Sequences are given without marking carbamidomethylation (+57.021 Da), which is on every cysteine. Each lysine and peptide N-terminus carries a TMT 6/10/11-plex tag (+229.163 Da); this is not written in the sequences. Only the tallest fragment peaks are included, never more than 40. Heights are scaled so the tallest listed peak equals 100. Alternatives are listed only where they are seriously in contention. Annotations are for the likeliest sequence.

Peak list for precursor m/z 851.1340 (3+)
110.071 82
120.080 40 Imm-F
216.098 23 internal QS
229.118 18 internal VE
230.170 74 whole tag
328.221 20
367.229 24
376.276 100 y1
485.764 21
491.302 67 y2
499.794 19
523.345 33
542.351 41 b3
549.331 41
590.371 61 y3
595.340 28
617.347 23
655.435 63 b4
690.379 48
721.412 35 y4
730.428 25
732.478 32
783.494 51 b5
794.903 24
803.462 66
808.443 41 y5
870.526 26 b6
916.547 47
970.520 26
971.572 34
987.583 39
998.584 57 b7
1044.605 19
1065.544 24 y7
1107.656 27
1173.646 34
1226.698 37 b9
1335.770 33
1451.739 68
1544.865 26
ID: LQALQSQVEFLEQSMVDK (99%)
Mods: only the fixed ones; Intensity explained: 47%; Backbone bonds with an ion: 12 of 17; Protein match: Myosin XVIIIA (MYO18A, A0ABI8AK07); Taxon: Felis catus; Stretches of unproven order: L1-A3, V8-E9, F10-L11, E12-Q13

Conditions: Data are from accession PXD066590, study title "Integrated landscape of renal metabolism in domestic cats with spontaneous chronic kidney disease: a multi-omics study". The sample material stems from Felis catus. Sample conditions: material: kidney cortex. Digestion of the proteins employed trypsin. The mass spectrometer used for acquisition was Orbitrap Fusion Lumos.